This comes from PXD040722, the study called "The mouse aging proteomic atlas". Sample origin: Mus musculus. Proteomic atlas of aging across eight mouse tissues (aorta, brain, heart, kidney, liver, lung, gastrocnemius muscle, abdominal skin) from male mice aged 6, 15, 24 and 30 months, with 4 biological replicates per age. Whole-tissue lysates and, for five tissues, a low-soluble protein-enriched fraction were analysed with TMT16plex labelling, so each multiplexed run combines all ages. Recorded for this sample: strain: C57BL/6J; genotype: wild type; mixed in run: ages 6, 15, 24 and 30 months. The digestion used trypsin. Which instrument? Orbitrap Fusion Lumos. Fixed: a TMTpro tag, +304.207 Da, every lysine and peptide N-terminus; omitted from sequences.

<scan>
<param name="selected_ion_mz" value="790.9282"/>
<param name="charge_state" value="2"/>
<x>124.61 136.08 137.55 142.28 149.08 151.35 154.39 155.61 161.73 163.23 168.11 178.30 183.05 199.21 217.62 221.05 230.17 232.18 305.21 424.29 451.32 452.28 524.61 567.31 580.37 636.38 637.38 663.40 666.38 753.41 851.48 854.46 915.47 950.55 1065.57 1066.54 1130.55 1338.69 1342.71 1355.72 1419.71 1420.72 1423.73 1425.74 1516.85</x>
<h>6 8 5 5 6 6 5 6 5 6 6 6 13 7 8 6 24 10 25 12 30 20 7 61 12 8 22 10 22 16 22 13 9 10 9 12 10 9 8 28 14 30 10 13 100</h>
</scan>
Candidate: FDVSTM(+15.99)EK
ID confidence: 99%
Calculated monoisotopic mass: 1579.8413 Da; Error: +0.4 ppm; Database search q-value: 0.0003; From protein: Transforming growth factor beta-2 proprotein (Tgfb2, P27090); Position in protein: 132-139; Taxon: Mus musculus; Observed mass: 1579.842 Da; Order not shown by the fragments: none
Peaks accounted for:
- 305.21: intact tag
- 424.29: a1+
- 451.32: y1+
- 452.28: b1+
- 567.31: b2+
- 580.37: y2+
- 663.40: y3-CH4SO+
- 666.38: b3+
- 753.41: b4+
- 851.48: y5-CH4SO+
- 854.46: b5+
- 915.47: y5+
- 950.55: y6-CH4SO+
- 1066.54: b7-CH4SO+
- 1130.55: b7+